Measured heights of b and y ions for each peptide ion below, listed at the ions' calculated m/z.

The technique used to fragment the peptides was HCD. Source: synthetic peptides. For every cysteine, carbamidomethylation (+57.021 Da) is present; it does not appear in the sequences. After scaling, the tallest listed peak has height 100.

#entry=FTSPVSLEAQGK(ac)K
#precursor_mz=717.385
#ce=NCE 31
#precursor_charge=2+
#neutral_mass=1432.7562
Peak: 147.1128 / 8 = y1
Peak: 249.1234 / 11 = b2
Peak: 317.2183 / 5 = y2
Peak: 374.2398 / 19 = y3
Peak: 433.2082 / 2 = b4
Peak: 502.2984 / 9 = y4
Peak: 549.8113 / 45 = y10(2+)
Peak: 573.3355 / 26 = y5
Peak: 593.3273 / 17 = y11(2+)
Peak: 702.3781 / 36 = y6
Peak: 815.4622 / 29 = y7
Peak: 902.4942 / 100 = y8
Peak: 1001.5626 / 24 = y9
Peak: 1098.6154 / 57 = y10
Peak: 1185.6473 / 34 = y11
Peak: 1286.6951 / 4 = y12

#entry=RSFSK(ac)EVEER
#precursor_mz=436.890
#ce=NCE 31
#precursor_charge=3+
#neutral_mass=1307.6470
Peak: 175.1190 / 38 = y1
Peak: 244.1404 / 6 = b2
Peak: 266.6399 / 4 = y4(2+)
Peak: 304.1616 / 67 = y2
Peak: 389.1981 / 4 = b6(2+)
Peak: 391.2088 / 26 = b3
Peak: 433.2041 / 93 = y3
Peak: 478.2408 / 39 = b4
Peak: 532.2725 / 100 = y4
Peak: 648.3464 / 52 = b5
Peak: 661.3151 / 83 = y5
Peak: 777.3890 / 47 = b6
Peak: 831.4207 / 5 = y6
Peak: 876.4574 / 2 = b7

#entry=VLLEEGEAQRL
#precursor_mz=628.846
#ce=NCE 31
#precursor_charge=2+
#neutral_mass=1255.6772
Peak: 213.1598 / 75 = b2
Peak: 288.2030 / 7 = y2
Peak: 326.2438 / 13 = b3
Peak: 416.2616 / 5 = y3
Peak: 455.2864 / 4 = b4
Peak: 466.2276 / 1 = y8(2+)
Peak: 487.2987 / 21 = y4
Peak: 522.7697 / 5 = y9(2+)
Peak: 563.2986 / 1 = b10(2+)
Peak: 584.3290 / 3 = b5
Peak: 616.3413 / 8 = y5
Peak: 673.3628 / 59 = y6
Peak: 770.3931 / 1 = b7
Peak: 802.4053 / 77 = y7
Peak: 931.4479 / 100 = y8
Peak: 1044.5320 / 92 = y9
Peak: 1157.6161 / 9 = y10

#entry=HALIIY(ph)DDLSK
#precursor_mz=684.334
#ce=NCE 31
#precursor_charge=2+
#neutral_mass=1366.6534
Peak: 147.1128 / 15 = y1
Peak: 209.1033 / 100 = b2
Peak: 234.1448 / 24 = y2
Peak: 322.1874 / 35 = b3
Peak: 347.2289 / 18 = y3
Peak: 435.2714 / 24 = b4
Peak: 462.2558 / 12 = y4
Peak: 548.3555 / 10 = b5
Peak: 577.2828 / 7 = y5
Peak: 791.3851 / 5 = b6
Peak: 820.3124 / 19 = y6
Peak: 906.4121 / 4 = b7
Peak: 933.3965 / 32 = y7
Peak: 1021.4390 / 24 = b8
Peak: 1046.4806 / 38 = y8
Peak: 1134.5231 / 7 = b9
Peak: 1159.5646 / 59 = y9
Peak: 1221.5552 / 2 = b10
Peak: 1230.6018 / 25 = y10

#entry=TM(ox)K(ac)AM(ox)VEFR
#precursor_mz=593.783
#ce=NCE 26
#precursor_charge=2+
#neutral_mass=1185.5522
Peak: 175.1190 / 21 = y1
Peak: 249.0903 / 71 = b2
Peak: 322.1874 / 58 = y2
Peak: 419.1959 / 48 = b3
Peak: 451.2299 / 38 = y3
Peak: 469.7419 / 40 = y7(2+)
Peak: 490.2330 / 20 = b4
Peak: 543.2595 / 40 = y8(2+)
Peak: 550.2984 / 33 = y4
Peak: 637.2684 / 8 = b5
Peak: 697.3338 / 47 = y5
Peak: 736.3368 / 4 = b6
Peak: 768.3709 / 85 = y6
Peak: 865.3794 / 3 = b7
Peak: 938.4764 / 100 = y7
Peak: 1085.5118 / 2 = y8

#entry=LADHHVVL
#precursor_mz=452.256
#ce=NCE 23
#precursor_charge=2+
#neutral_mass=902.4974
Peak: 132.1019 / 29 = y1
Peak: 185.1284 / 14 = b2
Peak: 231.1703 / 25 = y2
Peak: 337.1745 / 52 = b6(2+)
Peak: 360.1954 / 8 = y6(2+)
Peak: 386.7086 / 100 = b7(2+)
Peak: 395.7140 / 10 = y7(2+)
Peak: 574.2732 / 20 = b5
Peak: 673.3416 / 49 = b6
Peak: 719.3835 / 17 = y6
Peak: 772.4100 / 29 = b7
Peak: 790.4206 / 10 = y7

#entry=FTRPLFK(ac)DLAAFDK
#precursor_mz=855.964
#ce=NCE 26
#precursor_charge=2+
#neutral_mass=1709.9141
Peak: 147.1128 / 54 = y1
Peak: 262.1397 / 73 = y2
Peak: 405.2245 / 40 = b3
Peak: 409.2082 / 66 = y3
Peak: 480.2453 / 51 = y4
Peak: 524.2847 / 10 = b8(2+)
Peak: 551.2824 / 24 = y5
Peak: 580.8268 / 32 = b9(2+)
Peak: 615.3613 / 5 = b5
Peak: 616.3453 / 46 = b10(2+)
Peak: 651.8639 / 30 = b11(2+)
Peak: 653.8557 / 11 = y11(2+)
Peak: 664.3665 / 68 = y6
Peak: 725.3981 / 4 = b12(2+)
Peak: 731.9062 / 4 = y12(2+)
Peak: 762.4297 / 5 = b6
Peak: 779.3934 / 14 = y7
Peak: 782.9116 / 4 = b13(2+)
Peak: 932.5353 / 19 = b7
Peak: 949.4989 / 6 = y8
Peak: 1047.5621 / 100 = b8
Peak: 1096.5674 / 5 = y9
Peak: 1160.6462 / 29 = b9
Peak: 1231.6833 / 67 = b10
Peak: 1302.7205 / 94 = b11
Peak: 1306.7042 / 34 = y11
Peak: 1449.7889 / 53 = b12
Peak: 1564.8158 / 68 = b13

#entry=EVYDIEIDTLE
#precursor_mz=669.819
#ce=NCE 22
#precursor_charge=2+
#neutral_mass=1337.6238
Peak: 148.0604 / 100 = y1
Peak: 229.1183 / 16 = b2
Peak: 261.1445 / 53 = y2
Peak: 362.1922 / 9 = y3
Peak: 392.1816 / 4 = b3
Peak: 477.2191 / 20 = y4
Peak: 507.2086 / 19 = b4
Peak: 590.3032 / 13 = y5
Peak: 620.2926 / 22 = b5
Peak: 719.3458 / 14 = y6
Peak: 749.3352 / 28 = b6
Peak: 862.4193 / 27 = b7
Peak: 977.4462 / 18 = b8
Peak: 1078.4939 / 51 = b9
Peak: 1110.5201 / 5 = y9
Peak: 1191.5780 / 8 = b10